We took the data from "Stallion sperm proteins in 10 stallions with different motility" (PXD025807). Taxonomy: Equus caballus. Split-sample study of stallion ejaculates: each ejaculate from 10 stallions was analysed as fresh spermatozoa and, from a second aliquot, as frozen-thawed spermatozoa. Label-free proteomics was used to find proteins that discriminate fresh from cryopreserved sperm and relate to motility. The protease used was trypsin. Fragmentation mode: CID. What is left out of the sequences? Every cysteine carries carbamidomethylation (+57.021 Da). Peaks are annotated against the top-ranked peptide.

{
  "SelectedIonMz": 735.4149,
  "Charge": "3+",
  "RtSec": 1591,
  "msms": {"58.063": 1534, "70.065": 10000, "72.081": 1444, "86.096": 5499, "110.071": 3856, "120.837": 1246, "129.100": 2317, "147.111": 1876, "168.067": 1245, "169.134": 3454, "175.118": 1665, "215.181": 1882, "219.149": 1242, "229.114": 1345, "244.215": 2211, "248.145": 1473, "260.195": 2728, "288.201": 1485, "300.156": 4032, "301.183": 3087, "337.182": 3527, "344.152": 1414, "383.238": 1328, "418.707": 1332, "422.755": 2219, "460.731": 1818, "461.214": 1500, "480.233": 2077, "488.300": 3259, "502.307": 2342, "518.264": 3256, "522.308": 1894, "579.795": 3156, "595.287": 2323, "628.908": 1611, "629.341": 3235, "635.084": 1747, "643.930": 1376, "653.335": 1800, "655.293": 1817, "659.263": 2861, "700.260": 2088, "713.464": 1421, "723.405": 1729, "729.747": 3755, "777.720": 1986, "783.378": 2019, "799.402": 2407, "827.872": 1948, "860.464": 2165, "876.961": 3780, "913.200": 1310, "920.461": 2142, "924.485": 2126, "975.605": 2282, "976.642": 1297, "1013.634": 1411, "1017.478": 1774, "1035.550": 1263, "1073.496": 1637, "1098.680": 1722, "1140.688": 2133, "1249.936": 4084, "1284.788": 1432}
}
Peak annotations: 175.118 -> y1 +R | 783.378 -> y6 | 460.731 -> y7^2 +H | 975.605 -> b9 | 488.300 -> b9^2 | 1284.788 -> b12 +PVL | 422.755 -> b8-H2O^2 | 729.747 -> precursor-NH3^3 | 70.065 -> immonium P | 72.081 -> immonium V | 86.096 -> immonium L/I | 110.071 -> immonium H
Shortlist:
1. SPLRPPTILPVLHSTLFCR [uncertain]